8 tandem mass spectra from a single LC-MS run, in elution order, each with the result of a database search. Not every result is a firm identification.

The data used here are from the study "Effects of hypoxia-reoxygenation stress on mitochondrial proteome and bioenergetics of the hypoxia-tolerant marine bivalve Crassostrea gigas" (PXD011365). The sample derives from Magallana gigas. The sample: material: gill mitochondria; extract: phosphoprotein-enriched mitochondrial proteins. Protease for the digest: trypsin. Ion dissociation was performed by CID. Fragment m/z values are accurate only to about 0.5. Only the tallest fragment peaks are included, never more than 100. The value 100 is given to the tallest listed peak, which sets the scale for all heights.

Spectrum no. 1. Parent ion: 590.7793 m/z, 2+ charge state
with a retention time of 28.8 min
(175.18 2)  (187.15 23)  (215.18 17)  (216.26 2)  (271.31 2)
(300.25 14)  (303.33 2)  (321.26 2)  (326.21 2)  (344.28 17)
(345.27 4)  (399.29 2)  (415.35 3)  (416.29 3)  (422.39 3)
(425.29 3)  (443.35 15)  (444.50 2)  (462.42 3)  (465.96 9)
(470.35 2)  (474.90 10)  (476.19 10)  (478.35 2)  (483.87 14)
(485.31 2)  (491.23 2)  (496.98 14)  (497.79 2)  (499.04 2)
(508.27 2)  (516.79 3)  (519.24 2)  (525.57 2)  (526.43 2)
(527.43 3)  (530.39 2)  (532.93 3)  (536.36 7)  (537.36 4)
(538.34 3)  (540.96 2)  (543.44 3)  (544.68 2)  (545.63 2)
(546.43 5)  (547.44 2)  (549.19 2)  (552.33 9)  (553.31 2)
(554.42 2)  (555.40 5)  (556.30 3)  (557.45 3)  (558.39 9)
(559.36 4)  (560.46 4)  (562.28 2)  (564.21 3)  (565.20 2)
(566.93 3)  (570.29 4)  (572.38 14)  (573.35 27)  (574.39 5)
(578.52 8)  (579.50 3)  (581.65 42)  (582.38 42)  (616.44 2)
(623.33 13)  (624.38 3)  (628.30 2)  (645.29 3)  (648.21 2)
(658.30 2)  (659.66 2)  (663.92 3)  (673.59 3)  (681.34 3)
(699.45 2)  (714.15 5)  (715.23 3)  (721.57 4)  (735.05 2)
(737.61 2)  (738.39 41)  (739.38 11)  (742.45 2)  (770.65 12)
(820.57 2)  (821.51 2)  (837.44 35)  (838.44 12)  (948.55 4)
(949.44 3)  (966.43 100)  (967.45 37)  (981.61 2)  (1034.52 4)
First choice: TIEVDSNTC[Propionamide]K 0.90
Molecular formula: C47H81N13O20S
Peak annotations: y2 = 321.26, y3 = 422.39, y4 = 536.36, y5 = 623.33, y6 = 738.39, y7 = 837.44, y8 = 966.43, y8(2+) = 483.87, b2 = 215.18, b3 = 344.28, b4 = 443.35, b5 = 558.39, b6 = 645.29, b9 = 1034.52, y8-H2O = 948.55, y8-H2O(2+) = 474.90, b4-H2O = 425.29, a2 = 187.15, a4 = 415.35, p-H2O(2+) = 581.65, b4 iso1 = 444.50, b5 iso1 = 559.36, y5 iso1 = 624.38, y6 iso1 = 739.38, y7 iso1 = 838.44, y8 iso1 = 967.45

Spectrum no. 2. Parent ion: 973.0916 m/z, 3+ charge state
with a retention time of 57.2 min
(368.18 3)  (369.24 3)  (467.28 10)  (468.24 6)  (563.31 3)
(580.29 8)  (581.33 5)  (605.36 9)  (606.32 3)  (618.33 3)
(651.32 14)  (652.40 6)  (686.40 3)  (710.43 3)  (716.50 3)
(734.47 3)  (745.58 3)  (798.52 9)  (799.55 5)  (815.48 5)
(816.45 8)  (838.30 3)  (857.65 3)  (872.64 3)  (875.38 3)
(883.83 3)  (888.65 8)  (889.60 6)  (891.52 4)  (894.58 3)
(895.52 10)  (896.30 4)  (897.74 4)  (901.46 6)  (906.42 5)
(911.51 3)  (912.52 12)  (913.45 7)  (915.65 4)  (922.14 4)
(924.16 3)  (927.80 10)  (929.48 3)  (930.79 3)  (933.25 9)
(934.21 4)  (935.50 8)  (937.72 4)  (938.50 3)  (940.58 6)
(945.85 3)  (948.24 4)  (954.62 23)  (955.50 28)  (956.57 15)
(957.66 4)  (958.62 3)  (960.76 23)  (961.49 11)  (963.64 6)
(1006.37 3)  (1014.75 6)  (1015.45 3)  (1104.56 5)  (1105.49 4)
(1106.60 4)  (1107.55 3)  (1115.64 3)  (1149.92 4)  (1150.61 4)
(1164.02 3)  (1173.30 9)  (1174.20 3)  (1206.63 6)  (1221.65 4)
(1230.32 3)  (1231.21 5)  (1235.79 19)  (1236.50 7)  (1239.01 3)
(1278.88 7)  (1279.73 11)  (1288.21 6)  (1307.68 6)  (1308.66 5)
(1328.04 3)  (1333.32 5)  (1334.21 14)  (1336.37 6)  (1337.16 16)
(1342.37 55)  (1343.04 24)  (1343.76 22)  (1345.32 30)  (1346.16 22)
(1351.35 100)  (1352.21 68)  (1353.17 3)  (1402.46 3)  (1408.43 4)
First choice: ILDNDDNENHVESTNTTDNRGDSGSPV picked at isotope +2 0.80; alternatively ILDNDDNENHVESTNTTDN[Deamidated]RGDSGSPV picked at isotope +1 0.15
The extra dalton could be deamidation or an isotope peak.
Peak annotations for the first candidate: y7 = 618.33, y9 = 888.65, y11 = 1104.56, y21(2+) = 1115.64, y22(2+) = 1173.30, y25(2+) = 1345.32, b6 = 686.40, b8 = 929.48, b22(2+) = 1235.79, b25(2+) = 1351.35, y13-H2O(2+) = 651.32, b25-H2O(2+) = 1342.37, y9 iso1 = 889.60, y11 iso1 = 1105.49

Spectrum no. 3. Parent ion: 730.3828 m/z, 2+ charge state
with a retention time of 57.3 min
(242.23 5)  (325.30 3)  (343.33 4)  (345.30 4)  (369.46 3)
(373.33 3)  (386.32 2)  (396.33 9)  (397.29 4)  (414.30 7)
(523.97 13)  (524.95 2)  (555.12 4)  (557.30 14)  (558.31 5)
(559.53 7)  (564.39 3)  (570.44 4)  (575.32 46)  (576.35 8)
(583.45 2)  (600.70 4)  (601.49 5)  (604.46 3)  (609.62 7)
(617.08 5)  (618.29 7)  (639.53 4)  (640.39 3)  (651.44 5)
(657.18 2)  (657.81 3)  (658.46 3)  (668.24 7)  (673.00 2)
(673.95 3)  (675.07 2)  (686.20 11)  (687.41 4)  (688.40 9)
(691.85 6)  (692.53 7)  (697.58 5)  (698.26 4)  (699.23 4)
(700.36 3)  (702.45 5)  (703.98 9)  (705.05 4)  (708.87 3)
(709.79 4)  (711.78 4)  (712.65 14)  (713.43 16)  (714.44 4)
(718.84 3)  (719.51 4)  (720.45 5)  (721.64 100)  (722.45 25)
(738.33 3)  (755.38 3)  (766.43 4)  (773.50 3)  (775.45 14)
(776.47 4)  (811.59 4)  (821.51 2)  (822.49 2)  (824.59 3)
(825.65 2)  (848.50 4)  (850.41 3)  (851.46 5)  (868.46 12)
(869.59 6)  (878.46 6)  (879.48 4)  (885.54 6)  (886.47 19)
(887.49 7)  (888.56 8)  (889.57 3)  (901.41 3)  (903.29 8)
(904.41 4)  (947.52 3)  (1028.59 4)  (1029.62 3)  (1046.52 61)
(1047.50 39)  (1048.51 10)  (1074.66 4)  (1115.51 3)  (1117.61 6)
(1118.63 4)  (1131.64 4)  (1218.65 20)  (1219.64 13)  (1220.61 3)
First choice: LQTAPAGTYPN[Deamidated]GIR 0.98
Molecular formula: C64H102N18O21
Peak annotations: y3 = 345.30, y5 = 557.30, y6 = 720.45, y8 = 878.46, y10 = 1046.52, y10(2+) = 523.97, y11 = 1117.61, y12 = 1218.65, b2 = 242.23, b3 = 343.33, b4 = 414.30, b11 = 1115.51, y10-H2O = 1028.59, b4-H2O = 396.33, b6-H2O = 564.39, b9-H2O = 885.54, b9-NH3 = 886.47, a4 = 386.32, p-H2O(2+) = 721.64, y5 iso1 = 558.31, y8 iso1 = 879.48, b9-NH3 iso1 = 887.49, y10-H2O iso1 = 1029.62, y10 iso1 = 1047.50, y11 iso1 = 1118.63, y12 iso1 = 1219.64

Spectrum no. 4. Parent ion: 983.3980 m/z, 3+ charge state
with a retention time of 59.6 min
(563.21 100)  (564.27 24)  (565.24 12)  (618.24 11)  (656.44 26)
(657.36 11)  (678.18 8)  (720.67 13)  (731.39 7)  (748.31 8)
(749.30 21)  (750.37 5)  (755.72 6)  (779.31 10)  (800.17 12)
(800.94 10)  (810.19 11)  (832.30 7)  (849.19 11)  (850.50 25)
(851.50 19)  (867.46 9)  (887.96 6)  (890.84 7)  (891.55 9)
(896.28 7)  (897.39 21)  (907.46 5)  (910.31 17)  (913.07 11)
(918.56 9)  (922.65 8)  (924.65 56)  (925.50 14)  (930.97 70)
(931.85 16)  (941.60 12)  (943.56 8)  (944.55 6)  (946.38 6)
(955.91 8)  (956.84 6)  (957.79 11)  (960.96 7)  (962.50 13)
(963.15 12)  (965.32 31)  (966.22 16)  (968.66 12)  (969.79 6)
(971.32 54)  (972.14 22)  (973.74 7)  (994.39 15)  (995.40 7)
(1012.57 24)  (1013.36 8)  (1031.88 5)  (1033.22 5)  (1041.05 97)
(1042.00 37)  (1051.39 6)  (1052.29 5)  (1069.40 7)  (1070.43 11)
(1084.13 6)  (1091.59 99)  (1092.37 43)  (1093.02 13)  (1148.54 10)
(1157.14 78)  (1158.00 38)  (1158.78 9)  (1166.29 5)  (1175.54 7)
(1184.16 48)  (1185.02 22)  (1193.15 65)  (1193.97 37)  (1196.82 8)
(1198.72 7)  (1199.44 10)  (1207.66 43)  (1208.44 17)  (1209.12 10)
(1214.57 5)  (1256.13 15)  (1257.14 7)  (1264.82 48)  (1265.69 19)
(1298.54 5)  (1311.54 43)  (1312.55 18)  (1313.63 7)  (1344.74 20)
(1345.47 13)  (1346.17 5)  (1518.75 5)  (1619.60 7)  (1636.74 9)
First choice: TGTC[Carbamidomethyl]NTMTGYC[Carbamidomethyl]TC[Carbamidomethyl]KPGYSQTDPMC[Carbamidomethyl]R picked at isotope +1 0.85
Molecular formula: C116H183N35O43S6
Peak annotations: y4 = 563.21, y5 = 678.18, y6 = 779.31, y7 = 907.46, y8 = 994.39, y10 = 1214.57, y11 = 1311.54, y11(2+) = 656.44, y12(2+) = 720.67, y15(2+) = 930.97, y17(2+) = 1041.05, y18(2+) = 1091.59, y19(2+) = 1157.14, y20(2+) = 1207.66, y21(2+) = 1264.82, y22(2+) = 1344.74, b14 = 1636.74, b21(2+) = 1193.15, b6-NH3 = 618.24, b7-H2O = 748.31, b7-NH3 = 749.30, b10-H2O = 1069.40, b10-NH3 = 1070.43, b14-NH3 = 1619.60, b21-H2O(2+) = 1184.16, b15(2+) or b8 = 867.46, y4 iso1 = 564.27, b7-NH3 iso1 = 750.37, y8 iso1 = 995.40, y11 iso1 = 1312.55

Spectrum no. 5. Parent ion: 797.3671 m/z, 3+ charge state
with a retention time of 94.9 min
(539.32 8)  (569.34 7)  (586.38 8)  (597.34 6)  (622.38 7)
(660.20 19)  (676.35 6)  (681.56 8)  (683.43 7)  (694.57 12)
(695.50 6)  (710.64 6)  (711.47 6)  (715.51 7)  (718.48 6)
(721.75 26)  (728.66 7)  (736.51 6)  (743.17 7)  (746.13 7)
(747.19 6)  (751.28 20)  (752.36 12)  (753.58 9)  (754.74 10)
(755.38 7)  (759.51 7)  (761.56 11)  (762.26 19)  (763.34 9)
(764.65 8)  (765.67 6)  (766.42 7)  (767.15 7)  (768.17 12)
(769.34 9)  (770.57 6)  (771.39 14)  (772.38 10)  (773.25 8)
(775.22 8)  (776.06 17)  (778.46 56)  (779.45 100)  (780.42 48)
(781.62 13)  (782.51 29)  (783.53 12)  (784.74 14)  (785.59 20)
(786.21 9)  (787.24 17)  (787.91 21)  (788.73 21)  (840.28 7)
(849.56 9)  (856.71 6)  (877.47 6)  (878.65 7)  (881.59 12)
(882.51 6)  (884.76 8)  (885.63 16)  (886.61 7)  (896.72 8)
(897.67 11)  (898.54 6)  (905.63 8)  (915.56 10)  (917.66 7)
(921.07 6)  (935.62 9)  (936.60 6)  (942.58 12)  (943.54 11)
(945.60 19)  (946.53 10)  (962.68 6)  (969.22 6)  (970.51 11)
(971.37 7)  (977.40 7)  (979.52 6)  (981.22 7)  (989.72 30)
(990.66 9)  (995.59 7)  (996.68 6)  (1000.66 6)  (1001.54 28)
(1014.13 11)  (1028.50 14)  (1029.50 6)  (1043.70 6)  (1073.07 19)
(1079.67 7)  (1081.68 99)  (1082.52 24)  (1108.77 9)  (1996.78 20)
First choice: INPEKEYDNEEFVNAFSSEK picked at isotope +1 0.90
Molecular formula: C105H153N25O39
Peak annotations: y5 = 597.34, y7 = 782.51, y8 = 881.59, y9 = 1028.50, y14(2+) = 840.28, y18(2+) = 1081.68, y18(3+) = 721.75, b6 = 711.47, b8 = 989.72, b11(2+) = 681.56, b12(2+) = 754.74, b16(2+) = 970.51, b17(2+) = 1014.13, y7 iso1 = 783.53, y8 iso1 = 882.51, b8 iso1 = 990.66, y9 iso1 = 1029.50

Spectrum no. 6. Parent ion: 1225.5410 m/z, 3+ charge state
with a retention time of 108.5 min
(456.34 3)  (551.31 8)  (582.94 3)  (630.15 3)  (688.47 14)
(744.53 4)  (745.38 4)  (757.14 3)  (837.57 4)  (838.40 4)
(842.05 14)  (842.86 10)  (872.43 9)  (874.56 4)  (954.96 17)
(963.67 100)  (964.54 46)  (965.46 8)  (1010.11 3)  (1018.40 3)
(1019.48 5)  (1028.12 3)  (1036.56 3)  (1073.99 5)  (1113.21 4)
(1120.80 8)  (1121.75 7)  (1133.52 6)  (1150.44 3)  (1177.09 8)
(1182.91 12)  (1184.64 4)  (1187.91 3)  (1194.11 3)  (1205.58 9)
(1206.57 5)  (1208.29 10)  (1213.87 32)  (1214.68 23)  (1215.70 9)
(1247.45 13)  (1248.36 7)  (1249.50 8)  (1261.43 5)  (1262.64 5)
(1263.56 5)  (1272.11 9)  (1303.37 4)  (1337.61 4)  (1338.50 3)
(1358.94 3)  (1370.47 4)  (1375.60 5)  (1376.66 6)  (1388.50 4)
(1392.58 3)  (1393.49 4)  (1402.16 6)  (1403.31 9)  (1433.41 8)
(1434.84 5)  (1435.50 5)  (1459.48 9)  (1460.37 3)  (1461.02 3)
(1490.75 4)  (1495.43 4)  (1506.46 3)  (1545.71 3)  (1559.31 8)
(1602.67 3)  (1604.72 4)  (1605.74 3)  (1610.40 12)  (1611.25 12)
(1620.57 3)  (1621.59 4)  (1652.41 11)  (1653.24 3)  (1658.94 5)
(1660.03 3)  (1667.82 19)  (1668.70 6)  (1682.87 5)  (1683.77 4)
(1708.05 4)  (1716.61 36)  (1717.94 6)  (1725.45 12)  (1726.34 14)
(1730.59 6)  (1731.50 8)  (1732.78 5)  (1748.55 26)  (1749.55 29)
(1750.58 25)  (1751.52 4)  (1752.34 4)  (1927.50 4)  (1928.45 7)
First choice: KPDDWDDEMDGEWEPPQ[Deamidated]IDNPEYKGEWKPK 0.75; alternatively KPDDWDDEMDGEWEPPQIDN[Deamidated]PEYKGEWKPK 0.05
The fragments leave the site open.
Peak annotations for the first candidate: y6 = 744.53, y11 = 1375.60, y11(2+) = 688.47, y12 = 1490.75, y14 = 1732.78, y16(2+) = 963.67, y21(2+) = 1272.11, y22(2+) = 1337.61, y24(2+) = 1459.48, y26(2+) = 1610.40, y27(2+) = 1667.82, y28(2+) = 1725.45, y29(3+) = 1182.91, b4 = 456.34, b6 = 757.14, b10 = 1247.45, b12 = 1433.41, b14 = 1748.55, b17(2+) = 1036.56, b26(2+) = 1559.31, b27(2+) = 1652.41, b28(2+) = 1716.61, y16-H2O(2+) = 954.96, y20-H2O(2+) = 1205.58, b14-H2O = 1730.59, b14-NH3 = 1731.50, y7 or b7 = 872.43, b10 iso1 = 1248.36, b14 iso1 = 1749.55

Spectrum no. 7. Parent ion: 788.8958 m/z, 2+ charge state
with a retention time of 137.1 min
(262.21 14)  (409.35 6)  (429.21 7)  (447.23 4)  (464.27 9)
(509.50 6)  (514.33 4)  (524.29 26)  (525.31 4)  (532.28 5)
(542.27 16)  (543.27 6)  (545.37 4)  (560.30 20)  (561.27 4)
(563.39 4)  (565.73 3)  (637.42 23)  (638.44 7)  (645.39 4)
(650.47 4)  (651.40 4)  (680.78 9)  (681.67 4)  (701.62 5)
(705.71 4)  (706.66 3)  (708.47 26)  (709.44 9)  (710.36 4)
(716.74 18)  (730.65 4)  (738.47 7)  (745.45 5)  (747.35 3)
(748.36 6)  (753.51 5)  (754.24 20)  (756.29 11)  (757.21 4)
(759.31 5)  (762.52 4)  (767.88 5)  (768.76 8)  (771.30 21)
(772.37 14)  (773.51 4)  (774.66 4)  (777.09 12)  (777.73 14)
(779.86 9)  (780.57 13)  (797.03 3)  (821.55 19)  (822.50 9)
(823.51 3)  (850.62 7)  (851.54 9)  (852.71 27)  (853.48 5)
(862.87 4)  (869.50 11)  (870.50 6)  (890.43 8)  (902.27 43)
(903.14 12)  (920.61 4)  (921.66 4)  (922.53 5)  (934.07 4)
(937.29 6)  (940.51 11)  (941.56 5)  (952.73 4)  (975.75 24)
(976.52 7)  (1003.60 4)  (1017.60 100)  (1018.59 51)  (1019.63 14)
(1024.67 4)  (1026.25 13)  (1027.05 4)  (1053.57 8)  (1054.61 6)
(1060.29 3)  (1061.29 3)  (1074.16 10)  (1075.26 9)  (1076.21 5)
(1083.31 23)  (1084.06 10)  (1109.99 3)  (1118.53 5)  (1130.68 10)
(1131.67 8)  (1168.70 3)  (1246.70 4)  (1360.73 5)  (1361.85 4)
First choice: SEN[Deamidated]DLPVLAIDSFR 0.90
Molecular formula: C69H109N17O25
Peak annotations: y3 = 409.35, y4 = 524.29, y5 = 637.42, y6 = 708.47, y7 = 821.55, y8 = 920.61, y9 = 1017.60, y10 = 1130.68, y12 = 1360.73, y13(2+) = 745.45, b4 = 447.23, b5 = 560.30, b7 = 756.29, b8 = 869.50, b9 = 940.51, b10 = 1053.57, b11 = 1168.70, b4-H2O = 429.21, b5-H2O = 542.27, b7-H2O = 738.47, b8-H2O = 851.54, b9-H2O = 922.53, a5 = 532.28, p-H2O(2+) = 779.86, y4 iso1 = 525.31, b5 iso1 = 561.27, y5 iso1 = 638.44, y6 iso1 = 709.44, b7 iso1 = 757.21, y7 iso1 = 822.50, b8 iso1 = 870.50, b9 iso1 = 941.56, y9 iso1 = 1018.59, b10 iso1 = 1054.61, y10 iso1 = 1131.67, y12 iso1 = 1361.85

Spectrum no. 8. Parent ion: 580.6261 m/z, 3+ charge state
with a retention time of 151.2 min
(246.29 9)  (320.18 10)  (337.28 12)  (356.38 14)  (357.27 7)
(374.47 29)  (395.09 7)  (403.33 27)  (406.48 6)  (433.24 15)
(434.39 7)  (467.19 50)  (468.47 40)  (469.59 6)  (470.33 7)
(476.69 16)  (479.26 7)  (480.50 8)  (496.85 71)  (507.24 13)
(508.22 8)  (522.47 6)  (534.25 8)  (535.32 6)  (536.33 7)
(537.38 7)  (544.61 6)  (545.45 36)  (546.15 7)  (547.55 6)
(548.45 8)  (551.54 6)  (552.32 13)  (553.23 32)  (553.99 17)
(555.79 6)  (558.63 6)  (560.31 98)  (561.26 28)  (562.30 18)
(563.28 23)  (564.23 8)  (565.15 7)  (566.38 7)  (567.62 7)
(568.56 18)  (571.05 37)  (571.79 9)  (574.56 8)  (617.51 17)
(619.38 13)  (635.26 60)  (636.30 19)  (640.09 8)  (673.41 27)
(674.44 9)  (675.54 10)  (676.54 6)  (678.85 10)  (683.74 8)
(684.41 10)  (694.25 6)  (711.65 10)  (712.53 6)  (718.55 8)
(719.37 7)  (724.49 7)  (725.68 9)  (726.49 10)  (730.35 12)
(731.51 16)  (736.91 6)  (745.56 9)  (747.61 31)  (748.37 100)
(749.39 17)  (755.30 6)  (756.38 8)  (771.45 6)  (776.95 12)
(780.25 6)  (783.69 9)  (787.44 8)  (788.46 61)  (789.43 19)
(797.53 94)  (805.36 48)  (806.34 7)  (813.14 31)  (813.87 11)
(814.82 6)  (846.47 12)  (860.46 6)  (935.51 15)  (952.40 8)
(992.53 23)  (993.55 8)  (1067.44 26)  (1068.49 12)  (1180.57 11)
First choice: no reliable match